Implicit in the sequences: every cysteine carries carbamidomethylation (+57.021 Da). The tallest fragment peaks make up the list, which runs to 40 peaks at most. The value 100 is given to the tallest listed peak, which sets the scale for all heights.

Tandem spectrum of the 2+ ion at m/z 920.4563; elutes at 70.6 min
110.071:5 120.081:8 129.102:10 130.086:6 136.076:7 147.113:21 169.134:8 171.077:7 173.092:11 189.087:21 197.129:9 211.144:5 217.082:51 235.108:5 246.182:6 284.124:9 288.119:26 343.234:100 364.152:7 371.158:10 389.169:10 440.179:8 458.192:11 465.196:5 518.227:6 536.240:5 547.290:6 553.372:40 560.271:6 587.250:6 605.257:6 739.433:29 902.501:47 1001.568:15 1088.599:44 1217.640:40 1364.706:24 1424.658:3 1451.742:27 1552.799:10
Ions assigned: 147.113 (y1); 246.182 (y2); 343.234 (y3); 553.372 (y5); 739.433 (y7); 902.501 (y8); 1001.568 (y9); 1088.599 (y10); 1217.640 (y11); 1364.706 (y12); 1451.742 (y13); 1552.799 (y14); 217.082 (b2); 288.119 (b3); 389.169 (b4); 129.102 (y1-H2O); 130.086 (y1-NH3); 371.158 (b4-H2O); 458.192 (b5-H2O); 605.257 (b6-H2O); 189.087 (a2); 169.134 (internal PV-CO); 173.092 (internal AT); 197.129 (internal PV); 211.144 (internal PI); 235.108 (internal SF); 284.124 (internal GEP); 364.152 (internal SFE); 465.196 (internal TSFE); 120.081 (immonium F); 136.076 (immonium Y)
Proposed peptides:
1. SEATSFESVYGEPIPVK | 99%
Calculated mass: 1838.8938 Da | Share of listed intensity explained: 92% | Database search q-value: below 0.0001

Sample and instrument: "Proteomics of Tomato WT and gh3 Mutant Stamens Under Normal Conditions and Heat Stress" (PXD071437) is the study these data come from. Origin (species): Solanum lycopersicum. Sample details: strain: Micro-Tom; material: stamens from 10 mm floral buds. The enzyme used for digestion was trypsin. Instrument of acquisition: Q Exactive.